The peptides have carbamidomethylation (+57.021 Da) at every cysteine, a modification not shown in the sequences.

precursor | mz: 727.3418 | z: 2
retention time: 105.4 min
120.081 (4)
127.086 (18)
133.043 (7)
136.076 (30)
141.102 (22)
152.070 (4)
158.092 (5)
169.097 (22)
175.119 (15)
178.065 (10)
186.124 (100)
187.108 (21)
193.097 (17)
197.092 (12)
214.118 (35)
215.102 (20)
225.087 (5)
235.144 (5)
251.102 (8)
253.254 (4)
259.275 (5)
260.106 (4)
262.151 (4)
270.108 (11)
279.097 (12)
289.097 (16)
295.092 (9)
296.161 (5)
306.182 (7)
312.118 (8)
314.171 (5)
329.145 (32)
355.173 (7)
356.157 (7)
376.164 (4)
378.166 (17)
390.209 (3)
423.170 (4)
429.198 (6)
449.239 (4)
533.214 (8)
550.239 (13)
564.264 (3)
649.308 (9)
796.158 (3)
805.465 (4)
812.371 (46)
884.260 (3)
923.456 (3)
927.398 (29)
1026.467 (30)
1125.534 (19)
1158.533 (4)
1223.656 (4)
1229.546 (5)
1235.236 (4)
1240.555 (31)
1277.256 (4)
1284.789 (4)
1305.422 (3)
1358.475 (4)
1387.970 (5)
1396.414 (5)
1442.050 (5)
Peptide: NVDVVDYVCQSR
Estimated confidence: 99%
Molecular formula: C60H96N18O22S
Calculated monoisotopic mass: 1452.6667 Da
Mass error: +1.6 ppm
Bonds covered: 10 of 11
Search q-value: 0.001
Source protein: Tyrosine-protein kinase (MGAL_10B061518, A0A8B6GTZ4)
Species: Mytilus galloprovincialis
Order not shown by the fragments: N1-V2
Annotated peaks: a2 (186.124), y6 (812.371), b2 (214.118), b3 (329.145), y10 (1240.555), y8 (1026.467), immonium Y (136.076), y7 (927.398), VD-CO internal (187.108), VD internal (215.102), y9 (1125.534), VDY internal (378.166), CQ internal (289.097), y1 (175.119), y4 (550.239), DY internal (279.097), b2-NH3 (197.092), y5 (649.308), DY-CO internal (251.102), b3-NH3 (312.118), y4-NH3 (533.214), immonium C(cam) (133.043), DVVD internal (429.198), VDV internal (314.171), y1-NH3 (158.092), y2 (262.151), VC internal (260.106), YVC internal (423.170), y3 (390.209)

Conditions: Sample origin: Mytilus galloprovincialis. Experimental condition: run type: fraction series; material: hemocytes; tmt mix: 5 control and 5 Vibrio splendidus infected pools; fraction: high pH fraction 1. Proteolysis was carried out with trypsin. Instrument used: LTQ Orbitrap Elite.